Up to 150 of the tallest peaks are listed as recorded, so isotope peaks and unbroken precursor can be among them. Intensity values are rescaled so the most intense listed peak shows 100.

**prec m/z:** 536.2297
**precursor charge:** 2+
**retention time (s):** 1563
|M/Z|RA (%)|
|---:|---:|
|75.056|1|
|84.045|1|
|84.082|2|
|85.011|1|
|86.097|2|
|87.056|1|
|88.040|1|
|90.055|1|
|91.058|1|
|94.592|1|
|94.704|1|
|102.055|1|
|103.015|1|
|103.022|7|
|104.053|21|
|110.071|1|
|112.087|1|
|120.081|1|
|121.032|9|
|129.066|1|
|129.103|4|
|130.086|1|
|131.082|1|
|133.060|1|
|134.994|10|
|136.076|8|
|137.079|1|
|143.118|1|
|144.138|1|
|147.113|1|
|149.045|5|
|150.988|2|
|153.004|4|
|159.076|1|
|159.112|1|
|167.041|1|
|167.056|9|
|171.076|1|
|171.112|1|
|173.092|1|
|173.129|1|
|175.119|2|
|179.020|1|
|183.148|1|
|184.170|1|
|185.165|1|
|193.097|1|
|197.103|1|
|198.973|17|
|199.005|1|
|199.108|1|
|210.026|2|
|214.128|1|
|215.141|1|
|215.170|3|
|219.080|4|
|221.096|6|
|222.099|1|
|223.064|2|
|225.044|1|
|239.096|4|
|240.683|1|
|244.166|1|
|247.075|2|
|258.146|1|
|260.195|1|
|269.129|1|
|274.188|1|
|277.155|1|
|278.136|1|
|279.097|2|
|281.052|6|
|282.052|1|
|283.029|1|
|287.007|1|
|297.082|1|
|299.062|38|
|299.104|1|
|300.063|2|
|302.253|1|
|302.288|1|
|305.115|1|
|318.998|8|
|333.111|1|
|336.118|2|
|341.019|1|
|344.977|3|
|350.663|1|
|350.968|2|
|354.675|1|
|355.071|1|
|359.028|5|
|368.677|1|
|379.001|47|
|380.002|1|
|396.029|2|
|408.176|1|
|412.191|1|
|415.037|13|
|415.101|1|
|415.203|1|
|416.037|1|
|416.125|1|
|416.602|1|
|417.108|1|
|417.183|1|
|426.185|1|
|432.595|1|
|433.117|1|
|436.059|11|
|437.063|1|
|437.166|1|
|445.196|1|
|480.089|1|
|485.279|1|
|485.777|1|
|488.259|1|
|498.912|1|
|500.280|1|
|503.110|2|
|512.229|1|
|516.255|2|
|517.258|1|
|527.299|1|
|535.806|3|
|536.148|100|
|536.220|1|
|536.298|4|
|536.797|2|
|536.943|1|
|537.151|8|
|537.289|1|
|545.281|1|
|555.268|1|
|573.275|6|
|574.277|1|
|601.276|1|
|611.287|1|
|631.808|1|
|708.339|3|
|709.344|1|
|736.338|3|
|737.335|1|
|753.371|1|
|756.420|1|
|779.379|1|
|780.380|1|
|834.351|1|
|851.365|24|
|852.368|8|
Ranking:
#1 GRGGSTGYDMA | confident, 99%
Calculated mass: 1070.4451 Da
Precursor error: -0.2 ppm
Bonds covered: 7 of 10
Source protein: Manganese stabilising protein (PsbO, D8LG03)
Protein positions: 237-247
Termini: one end was not made by the enzyme
Peaks accounted for: [(88.040, "immonium D"), (90.055, "y1"), (104.053, "immonium M"), (112.087, "immonium R-NH3"), (136.076, "immonium Y"), (137.079, "immonium Y+i"), (197.103, "b2-NH3"), (214.128, "b2"), (221.096, "y2"), (222.099, "y2+i"), (278.136, "b7-H2O²⁺"), (336.118, "y3"), (368.677, "b8²⁺"), (415.203, "b5"), (417.183, "b9-H2O²⁺"), (426.185, "b9²⁺"), (437.166, "int TGYD"), (488.259, "a6"), (516.255, "b6"), (517.258, "b6+i"), (545.281, "a7"), (555.268, "b7-H2O"), (573.275, "b7"), (574.277, "b7+i"), (708.339, "a8"), (709.344, "a8+i"), (736.338, "b8"), (737.335, "b8+i"), (834.351, "b9-NH3"), (851.365, "b9"), (852.368, "b9+i")]

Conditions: The sample was taken from Ectocarpus siliculosus. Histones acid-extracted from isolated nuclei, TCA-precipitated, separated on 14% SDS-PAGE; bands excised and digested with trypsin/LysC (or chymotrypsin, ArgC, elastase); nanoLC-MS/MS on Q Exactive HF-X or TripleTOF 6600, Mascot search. Sample details: strain: Ec32; material: histones from isolated nuclei; extract: acid-extracted histones, SDS-PAGE gel band, protease digest. The protease used was trypsin. Instrument: Q Exactive HF-X, HCD.